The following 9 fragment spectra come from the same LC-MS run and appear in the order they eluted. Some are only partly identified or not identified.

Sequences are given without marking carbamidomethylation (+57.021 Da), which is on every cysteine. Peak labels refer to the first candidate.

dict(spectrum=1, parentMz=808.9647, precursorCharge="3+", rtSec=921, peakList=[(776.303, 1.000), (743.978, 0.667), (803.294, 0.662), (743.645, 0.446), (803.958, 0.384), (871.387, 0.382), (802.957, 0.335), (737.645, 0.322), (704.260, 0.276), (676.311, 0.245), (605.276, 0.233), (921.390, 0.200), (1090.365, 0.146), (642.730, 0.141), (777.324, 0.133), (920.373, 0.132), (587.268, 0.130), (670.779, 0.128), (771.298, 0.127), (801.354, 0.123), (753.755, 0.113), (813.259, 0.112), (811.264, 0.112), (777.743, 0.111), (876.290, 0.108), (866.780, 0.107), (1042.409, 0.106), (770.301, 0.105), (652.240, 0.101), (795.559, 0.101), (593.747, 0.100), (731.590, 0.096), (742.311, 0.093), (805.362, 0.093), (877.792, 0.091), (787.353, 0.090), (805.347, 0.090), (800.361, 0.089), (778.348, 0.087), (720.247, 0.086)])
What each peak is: 605.276 is y5+; 676.311 is y6+; 805.362 is y7+; 920.373 is y8+; 777.743 is y13++; 813.259 is y14++; 877.792 is y15++; 800.361 is b7+; 871.387 is b8+; 1090.365 is b19++; 587.268 is y5-H2O+; 787.353 is y7-H2O+; 642.730 is y11-H3PO4++; 704.260 is b13-H3PO4++; 866.780 is b15-NH3++; 776.303 is prec-H3PO4+++; 802.957 is prec-H2O+++; 803.294 is prec-NH3+++
Candidate: EREAANEAGDS[+79.9663]S[+79.9663]QDEAEDDVK (high, 90%)
Modifications: phosphorylation on S11 and phosphorylation on S12
Precursor error: +3.4 ppm
Species: Homo sapiens

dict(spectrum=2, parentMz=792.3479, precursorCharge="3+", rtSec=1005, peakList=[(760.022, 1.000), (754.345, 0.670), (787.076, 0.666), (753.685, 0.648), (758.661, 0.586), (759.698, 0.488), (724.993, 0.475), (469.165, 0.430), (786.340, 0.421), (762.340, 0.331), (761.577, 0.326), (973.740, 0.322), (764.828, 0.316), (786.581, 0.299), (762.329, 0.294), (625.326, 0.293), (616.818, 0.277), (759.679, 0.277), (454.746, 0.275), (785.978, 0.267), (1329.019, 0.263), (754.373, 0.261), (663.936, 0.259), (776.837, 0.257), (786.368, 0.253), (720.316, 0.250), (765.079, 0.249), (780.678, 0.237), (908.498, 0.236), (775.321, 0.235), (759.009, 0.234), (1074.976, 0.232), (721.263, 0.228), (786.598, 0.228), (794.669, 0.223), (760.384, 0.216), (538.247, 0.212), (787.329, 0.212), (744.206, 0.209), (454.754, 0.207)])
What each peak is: 908.498 is y8+; 454.754 is y8++; 538.247 is y9++; 724.993 is y19+++; 469.165 is b4+; 759.679 is prec-H3PO4+++; 786.340 is prec-H2O+++
Candidate: DSHEQLNNTSSSS[+79.9663]PQHLSAQK (low, 40%); or DSHEQLNNTSSS[+79.9663]SPQHLSAQK (very low, 5%); or DSHEQLNNTSS[+79.9663]SSPQHLSAQK (very low, 5%)

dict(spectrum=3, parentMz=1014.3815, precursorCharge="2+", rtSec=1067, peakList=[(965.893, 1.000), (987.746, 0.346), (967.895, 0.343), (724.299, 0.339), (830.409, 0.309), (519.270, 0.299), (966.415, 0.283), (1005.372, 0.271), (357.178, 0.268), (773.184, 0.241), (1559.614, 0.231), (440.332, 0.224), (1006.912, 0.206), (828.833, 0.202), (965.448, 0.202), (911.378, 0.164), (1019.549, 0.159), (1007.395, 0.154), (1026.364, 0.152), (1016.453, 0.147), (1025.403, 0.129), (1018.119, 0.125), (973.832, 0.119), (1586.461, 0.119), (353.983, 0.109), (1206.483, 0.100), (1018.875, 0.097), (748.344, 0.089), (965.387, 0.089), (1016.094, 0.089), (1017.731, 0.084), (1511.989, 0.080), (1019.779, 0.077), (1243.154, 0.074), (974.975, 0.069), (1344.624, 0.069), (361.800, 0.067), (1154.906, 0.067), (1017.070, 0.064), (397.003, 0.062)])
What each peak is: 519.270 is y5+; 724.299 is b6+; 1025.403 is b9+; 1206.483 is y12-H3PO4+; 1007.395 is b9-H2O+; 965.387 is prec-H3PO4++; 1005.372 is prec-H2O++
Candidate: S[+79.9663]RVVSDADDS[+79.9663]DSDAVSDK (very low, 15%); or S[+79.9663]RVVSDADDSDS[+79.9663]DAVSDK (very low, 15%); or SRVVS[+79.9663]DADDS[+79.9663]DSDAVSDK (very low, 10%); or SRVVS[+79.9663]DADDSDS[+79.9663]DAVSDK (very low, 10%)

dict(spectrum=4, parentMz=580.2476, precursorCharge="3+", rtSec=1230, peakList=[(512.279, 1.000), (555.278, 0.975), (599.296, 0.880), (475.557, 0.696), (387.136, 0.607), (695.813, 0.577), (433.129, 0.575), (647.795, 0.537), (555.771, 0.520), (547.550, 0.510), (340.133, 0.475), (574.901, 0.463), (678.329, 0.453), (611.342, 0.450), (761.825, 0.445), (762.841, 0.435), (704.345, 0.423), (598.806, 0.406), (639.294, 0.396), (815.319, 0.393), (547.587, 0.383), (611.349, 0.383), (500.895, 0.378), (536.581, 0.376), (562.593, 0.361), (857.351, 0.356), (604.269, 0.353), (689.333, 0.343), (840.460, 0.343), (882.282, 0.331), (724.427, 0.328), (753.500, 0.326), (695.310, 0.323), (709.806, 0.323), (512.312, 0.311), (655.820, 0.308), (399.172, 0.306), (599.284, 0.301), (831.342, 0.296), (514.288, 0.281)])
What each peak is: 512.279 is y4+; 611.349 is y5+; 724.427 is y6+; 604.269 is y10++; 647.795 is y11++; 761.825 is y13++; 555.278 is y10-H3PO4++; 598.806 is y11-H3PO4++; 655.820 is y12-H3PO4++; 547.587 is prec-H3PO4+++
Candidate: SENNSS[+79.9663]NSDIVHVEK (low, 50%); or SENNSSNS[+79.9663]DIVHVEK (low, 45%)
Species: Homo sapiens

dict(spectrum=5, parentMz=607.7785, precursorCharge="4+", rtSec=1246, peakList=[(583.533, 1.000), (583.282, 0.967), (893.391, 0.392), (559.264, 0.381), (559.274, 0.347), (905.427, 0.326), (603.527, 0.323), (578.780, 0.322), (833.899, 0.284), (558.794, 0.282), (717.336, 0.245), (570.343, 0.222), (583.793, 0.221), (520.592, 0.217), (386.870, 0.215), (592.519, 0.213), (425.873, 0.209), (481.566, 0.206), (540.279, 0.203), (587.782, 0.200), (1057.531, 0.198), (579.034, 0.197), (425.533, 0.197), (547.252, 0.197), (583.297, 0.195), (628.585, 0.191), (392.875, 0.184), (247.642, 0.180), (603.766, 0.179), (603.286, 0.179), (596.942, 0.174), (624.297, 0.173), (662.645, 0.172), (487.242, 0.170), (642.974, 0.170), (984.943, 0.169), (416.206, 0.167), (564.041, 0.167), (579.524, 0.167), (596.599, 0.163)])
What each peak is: no assignments
Candidate: unidentified

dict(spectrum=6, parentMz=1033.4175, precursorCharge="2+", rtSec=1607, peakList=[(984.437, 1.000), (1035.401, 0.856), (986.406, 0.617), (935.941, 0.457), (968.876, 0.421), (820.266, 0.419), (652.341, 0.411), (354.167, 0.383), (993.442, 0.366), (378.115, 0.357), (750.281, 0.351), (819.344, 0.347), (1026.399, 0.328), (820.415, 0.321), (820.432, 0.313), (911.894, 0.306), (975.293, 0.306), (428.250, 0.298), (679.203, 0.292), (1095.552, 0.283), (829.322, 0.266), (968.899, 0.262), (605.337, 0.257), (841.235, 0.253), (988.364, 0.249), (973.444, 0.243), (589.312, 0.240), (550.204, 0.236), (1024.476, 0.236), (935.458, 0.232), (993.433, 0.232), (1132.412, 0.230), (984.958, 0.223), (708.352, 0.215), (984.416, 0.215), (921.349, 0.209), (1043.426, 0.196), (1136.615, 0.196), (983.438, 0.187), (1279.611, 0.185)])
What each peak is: 589.312 is y5+; 1132.412 is b9+; 652.341 is b6-NH3+; 819.344 is b7-NH3+; 984.437 is prec-H3PO4++
Candidate: RLAAQES[+79.9663]S[+79.9663]ETEDMSVPR (low, 45%); or RLAAQES[+79.9663]SET[+79.9663]EDMSVPR (very low, 10%); or RLAAQESS[+79.9663]ET[+79.9663]EDMSVPR (very low, 5%)

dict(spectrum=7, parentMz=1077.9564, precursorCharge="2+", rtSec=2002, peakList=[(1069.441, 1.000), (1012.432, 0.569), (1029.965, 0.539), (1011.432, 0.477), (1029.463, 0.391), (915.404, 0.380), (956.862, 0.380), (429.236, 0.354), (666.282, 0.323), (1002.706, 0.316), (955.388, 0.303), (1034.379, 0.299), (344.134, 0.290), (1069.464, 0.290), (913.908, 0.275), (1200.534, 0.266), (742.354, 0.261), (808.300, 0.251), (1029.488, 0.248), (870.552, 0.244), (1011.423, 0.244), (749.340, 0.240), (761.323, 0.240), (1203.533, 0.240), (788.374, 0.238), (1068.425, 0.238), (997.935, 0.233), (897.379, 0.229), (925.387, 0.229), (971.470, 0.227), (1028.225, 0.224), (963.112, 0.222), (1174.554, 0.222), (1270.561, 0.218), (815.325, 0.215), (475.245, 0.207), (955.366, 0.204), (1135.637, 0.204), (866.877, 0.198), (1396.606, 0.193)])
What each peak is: 475.245 is y4+; 788.374 is y7+; 955.366 is y8+; 1012.432 is y17++; 1200.534 is b10+; 897.379 is b15++; 1011.432 is b17++; 955.388 is y16-NH3++; 1069.441 is prec-NH3++; 429.236 is int SIEV
Candidate: MPNECKPITES[+79.9663]PESIEVD (high, 90%)
Modifications: phosphorylation on S11
Precursor error: +3.9 ppm
Species: Homo sapiens

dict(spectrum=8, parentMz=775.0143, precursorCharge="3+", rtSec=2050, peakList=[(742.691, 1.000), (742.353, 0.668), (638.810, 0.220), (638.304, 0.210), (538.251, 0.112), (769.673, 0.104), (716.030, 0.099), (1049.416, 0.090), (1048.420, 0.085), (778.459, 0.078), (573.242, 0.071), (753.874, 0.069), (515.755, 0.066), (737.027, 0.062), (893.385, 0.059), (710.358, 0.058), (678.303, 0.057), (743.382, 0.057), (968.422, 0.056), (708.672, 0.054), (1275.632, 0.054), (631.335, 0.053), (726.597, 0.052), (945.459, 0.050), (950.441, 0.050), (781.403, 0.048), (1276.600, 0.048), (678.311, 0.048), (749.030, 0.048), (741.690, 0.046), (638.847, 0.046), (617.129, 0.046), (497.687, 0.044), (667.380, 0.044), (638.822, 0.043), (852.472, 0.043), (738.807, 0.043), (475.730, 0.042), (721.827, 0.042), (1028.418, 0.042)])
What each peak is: 538.251 is y4+; 968.422 is y8+; 1275.632 is y11+; 638.304 is y11++; 781.403 is y14++; 1048.420 is b9+; 573.242 is b10++; 678.311 is b12++; 721.827 is b13++; 893.385 is b16++; 950.441 is b9-H3PO4+; 475.730 is b9-H3PO4++; 742.353 is prec-H3PO4+++; 638.810 is y11++ 13C; 742.691 is prec-H3PO4+++ 13C; 1049.416 is b9+ 13C
Candidate: RLSS[+79.9663]AS[+79.9663]TGKPPLSVEDDFEK (very low, 25%); or RLS[+79.9663]SAS[+79.9663]TGKPPLSVEDDFEK (very low, 20%); or RLS[+79.9663]S[+79.9663]ASTGKPPLSVEDDFEK (very low, 20%); or RLSS[+79.9663]AST[+79.9663]GKPPLSVEDDFEK (very low, 5%)

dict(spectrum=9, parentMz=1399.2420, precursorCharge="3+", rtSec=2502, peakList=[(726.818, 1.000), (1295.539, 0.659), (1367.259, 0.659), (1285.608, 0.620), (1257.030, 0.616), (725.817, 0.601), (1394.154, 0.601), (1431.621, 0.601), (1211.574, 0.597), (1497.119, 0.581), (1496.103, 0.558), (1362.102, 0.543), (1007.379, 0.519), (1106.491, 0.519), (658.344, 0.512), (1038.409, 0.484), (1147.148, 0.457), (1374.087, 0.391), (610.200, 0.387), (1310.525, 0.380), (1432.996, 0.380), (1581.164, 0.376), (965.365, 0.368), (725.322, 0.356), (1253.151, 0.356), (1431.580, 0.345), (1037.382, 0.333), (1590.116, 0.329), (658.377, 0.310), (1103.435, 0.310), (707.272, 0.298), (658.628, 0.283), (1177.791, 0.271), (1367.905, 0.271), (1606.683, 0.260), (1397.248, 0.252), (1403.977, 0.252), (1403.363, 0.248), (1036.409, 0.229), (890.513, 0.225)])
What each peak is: 658.344 is y6+; 1295.539 is y23++; 707.272 is b6+; 965.365 is b8+; 1036.409 is b9+; 1606.683 is b15+; 1431.621 is y13-H3PO4+
Candidate: NLS[+79.9663]PSQEEAGLEDGVSGEISDTELEQTDS[+79.9663]CAEPLSEGR (very low, 25%); or NLS[+79.9663]PSQEEAGLEDGVSGEISDTELEQTDSCAEPLS[+79.9663]EGR (very low, 15%); or NLS[+79.9663]PSQEEAGLEDGVSGEISDTELEQT[+79.9663]DSCAEPLSEGR (very low, 10%); or NLSPS[+79.9663]QEEAGLEDGVSGEISDTELEQTDS[+79.9663]CAEPLSEGR (very low, 5%)

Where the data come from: The sample originates from Homo sapiens. Experimental condition: strain: HEK293T; material: cell lysate; extract: TiO2 phosphopeptide enrichment; genotype: GFP only (control). Protease for the digest: trypsin.